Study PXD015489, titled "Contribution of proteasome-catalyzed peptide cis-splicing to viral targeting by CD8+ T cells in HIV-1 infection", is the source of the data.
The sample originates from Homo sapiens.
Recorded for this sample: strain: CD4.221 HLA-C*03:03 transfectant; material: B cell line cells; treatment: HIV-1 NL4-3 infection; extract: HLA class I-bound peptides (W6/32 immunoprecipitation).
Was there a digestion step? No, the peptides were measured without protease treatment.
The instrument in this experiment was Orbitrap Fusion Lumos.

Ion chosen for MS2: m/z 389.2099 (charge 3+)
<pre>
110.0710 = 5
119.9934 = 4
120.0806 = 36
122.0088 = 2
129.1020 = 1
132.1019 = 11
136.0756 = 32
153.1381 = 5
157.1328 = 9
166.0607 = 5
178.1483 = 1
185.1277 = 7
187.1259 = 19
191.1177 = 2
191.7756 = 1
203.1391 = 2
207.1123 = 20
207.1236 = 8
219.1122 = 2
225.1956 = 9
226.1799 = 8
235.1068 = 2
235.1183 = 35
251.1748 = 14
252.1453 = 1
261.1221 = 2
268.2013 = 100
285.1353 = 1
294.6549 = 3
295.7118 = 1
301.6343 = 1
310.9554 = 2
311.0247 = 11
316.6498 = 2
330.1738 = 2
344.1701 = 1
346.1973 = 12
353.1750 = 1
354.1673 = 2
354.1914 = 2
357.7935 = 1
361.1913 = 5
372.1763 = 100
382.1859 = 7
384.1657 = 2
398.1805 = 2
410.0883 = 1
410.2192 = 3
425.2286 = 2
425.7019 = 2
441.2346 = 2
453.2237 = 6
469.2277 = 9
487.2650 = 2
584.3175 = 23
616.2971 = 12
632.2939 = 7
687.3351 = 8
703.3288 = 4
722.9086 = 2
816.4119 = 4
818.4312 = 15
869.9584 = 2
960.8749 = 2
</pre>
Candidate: LAYPHPHFAL
Est. probability: 0.99
Formula: C58H80N14O12; Error: -0.1 ppm; Bond coverage: 8 of 9; Order not shown by the fragments: L1-A2
Ions assigned: 110.0710 = Imm-H, 120.0806 = Imm-F, 132.1019 = y1, 136.0756 = Imm-Y, 157.1328 = a2, 185.1277 = b2, 203.1391 = y2, 361.1913 = y6(2+), 372.1763 = internal HPH, 382.1859 = internal PHF, 398.1805 = internal YPH, 453.2237 = internal PHFA, 469.2277 = internal PHPH, 487.2650 = y4, 584.3175 = y5, 616.2971 = internal PHPHF, 687.3351 = internal PHPHFA, 816.4119 = b7, 818.4312 = y7